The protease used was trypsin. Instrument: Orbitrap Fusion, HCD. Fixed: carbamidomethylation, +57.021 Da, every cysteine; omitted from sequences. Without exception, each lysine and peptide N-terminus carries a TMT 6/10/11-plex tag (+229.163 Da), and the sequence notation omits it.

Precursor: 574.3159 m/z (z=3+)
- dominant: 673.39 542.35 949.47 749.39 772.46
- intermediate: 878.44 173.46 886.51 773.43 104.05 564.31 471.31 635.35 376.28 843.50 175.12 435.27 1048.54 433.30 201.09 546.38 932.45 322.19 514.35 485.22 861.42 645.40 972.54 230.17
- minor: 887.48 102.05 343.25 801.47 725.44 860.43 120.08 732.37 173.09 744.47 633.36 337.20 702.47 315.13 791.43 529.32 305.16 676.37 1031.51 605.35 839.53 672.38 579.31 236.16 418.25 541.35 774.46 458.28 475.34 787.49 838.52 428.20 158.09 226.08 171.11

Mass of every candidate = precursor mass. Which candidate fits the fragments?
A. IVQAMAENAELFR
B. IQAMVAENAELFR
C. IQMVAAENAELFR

IQAMVAENAELFR, candidate B.

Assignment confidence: 99%
Peak labels: y1 at 175.12, y2 at 322.19, y3 at 435.27, y4 at 564.31, y5 at 635.35, y6 at 749.39, y7 at 878.44, y8 at 949.47, y9 at 1048.54, b1 at 343.25, b2 at 471.31, b3 at 542.35, b4 at 673.39, b5 at 772.46, b6 at 843.50, b7 at 972.54, y1-NH3 at 158.09, y2-NH3 at 305.16, y3-NH3 at 418.25, y6-NH3 at 732.37, y7-H2O at 860.43, y7-NH3 at 861.42, y8-NH3 at 932.45, y9-NH3 at 1031.51, a3 at 514.35, a4 at 645.40, a5 at 744.47, internal-VA at 171.11, internal-AE-CO at 173.09, internal-AE at 201.09, immonium E at 102.05, immonium M at 104.05, immonium F at 120.08, whole tag at 230.17